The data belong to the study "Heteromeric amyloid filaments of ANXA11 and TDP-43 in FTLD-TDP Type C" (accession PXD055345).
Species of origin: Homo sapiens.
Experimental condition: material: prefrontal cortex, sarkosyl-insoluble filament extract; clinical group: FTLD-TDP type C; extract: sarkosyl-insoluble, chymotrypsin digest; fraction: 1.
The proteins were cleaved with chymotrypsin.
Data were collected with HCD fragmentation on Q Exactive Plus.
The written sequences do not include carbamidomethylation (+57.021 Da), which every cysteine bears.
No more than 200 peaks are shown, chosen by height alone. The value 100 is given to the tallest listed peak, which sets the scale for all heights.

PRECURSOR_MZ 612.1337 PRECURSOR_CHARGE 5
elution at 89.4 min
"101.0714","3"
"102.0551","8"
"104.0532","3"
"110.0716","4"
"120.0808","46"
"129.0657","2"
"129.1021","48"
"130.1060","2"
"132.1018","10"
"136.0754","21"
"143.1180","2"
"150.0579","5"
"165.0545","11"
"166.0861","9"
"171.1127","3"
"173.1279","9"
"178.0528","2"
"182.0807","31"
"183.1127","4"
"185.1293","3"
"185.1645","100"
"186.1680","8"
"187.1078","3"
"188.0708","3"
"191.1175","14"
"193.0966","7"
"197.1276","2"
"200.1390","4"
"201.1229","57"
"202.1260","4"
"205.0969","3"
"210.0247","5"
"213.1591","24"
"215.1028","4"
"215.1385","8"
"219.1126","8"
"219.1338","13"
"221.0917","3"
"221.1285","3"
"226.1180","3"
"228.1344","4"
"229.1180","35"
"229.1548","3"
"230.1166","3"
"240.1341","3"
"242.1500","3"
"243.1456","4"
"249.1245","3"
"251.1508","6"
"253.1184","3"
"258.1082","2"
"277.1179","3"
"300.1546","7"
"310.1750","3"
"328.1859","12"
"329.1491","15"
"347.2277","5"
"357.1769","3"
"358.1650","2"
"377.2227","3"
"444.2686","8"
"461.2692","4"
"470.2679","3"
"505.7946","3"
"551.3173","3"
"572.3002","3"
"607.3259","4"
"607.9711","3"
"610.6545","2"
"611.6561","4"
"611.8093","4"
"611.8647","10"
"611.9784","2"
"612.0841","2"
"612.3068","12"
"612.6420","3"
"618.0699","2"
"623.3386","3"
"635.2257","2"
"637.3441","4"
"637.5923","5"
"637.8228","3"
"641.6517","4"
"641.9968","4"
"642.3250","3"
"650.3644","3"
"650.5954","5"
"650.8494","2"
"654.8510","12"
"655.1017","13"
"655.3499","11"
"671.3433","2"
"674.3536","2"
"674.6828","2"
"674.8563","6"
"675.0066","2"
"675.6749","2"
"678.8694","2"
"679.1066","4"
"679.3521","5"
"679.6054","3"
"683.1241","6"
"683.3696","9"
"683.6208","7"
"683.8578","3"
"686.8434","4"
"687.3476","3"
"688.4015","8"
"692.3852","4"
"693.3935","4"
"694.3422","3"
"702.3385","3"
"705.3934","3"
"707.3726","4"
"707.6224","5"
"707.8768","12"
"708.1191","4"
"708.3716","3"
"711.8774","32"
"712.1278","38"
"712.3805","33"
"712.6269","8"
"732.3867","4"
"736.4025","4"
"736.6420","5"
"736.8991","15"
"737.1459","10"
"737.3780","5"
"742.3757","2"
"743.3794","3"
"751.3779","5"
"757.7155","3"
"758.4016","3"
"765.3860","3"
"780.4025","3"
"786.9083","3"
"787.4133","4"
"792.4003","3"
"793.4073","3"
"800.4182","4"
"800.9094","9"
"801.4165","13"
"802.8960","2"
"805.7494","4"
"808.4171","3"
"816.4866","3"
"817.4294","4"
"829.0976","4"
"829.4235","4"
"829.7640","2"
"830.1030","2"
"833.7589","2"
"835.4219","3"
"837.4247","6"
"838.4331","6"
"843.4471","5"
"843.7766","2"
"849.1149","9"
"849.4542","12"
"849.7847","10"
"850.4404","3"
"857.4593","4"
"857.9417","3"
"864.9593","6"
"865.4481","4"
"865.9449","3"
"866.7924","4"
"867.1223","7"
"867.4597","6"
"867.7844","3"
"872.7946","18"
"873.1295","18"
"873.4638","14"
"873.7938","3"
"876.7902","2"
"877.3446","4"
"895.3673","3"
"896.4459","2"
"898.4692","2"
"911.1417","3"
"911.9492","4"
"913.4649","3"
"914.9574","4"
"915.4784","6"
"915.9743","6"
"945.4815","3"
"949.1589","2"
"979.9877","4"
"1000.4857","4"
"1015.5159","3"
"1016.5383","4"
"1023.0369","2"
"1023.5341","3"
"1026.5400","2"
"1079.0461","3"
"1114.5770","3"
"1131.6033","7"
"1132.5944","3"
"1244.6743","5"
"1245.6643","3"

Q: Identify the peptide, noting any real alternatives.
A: LVDLAGSEKVSKTGAEGAVLDEAKNINKSL
Confidence in the match: very high

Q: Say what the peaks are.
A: 132.1018 is y1+, 219.1338 is y2+, 347.2277 is y3+, 461.2692 is y4+, 688.4015 is y6+, 816.4866 is y7+, 444.2686 is y8++, 1131.6033 is y10+, 1244.6743 is y11+, 736.4025 is y14++, 864.9593 is y17++, 915.4784 is y18++, 1023.0369 is y20++, 849.1149 is y25+++, 872.7946 is y26+++, 213.1591 is b2+, 328.1859 is b3+, 693.3935 is b14++, 857.4593 is b18++, 201.1229 is y2-H2O+, 1114.5770 is y10-NH3+, 792.4003 is y15-NH3++, 310.1750 is b3-H2O+, 551.3173 is b6-H2O+, 898.4692 is b19-NH3++, 185.1645 is a2+, 228.1344 is internal GAV, 242.1500 is internal LAG, 258.1082 is internal GAE, 300.1546 is internal DLA, 357.1769 is internal DLAG, 470.2679 is internal KNIN, 102.0551 is immonium E, 186.1680 is a2+ M+1, 202.1260 is y2-H2O+ M+1, 849.4542 is y25+++ M+1, 849.7847 is y25+++ M+2, 873.1295 is y26+++ M+1, 873.4638 is y26+++ M+2, 873.7938 is y26+++ M+3, 915.9743 is y18++ M+1, 1023.5341 is y20++ M+1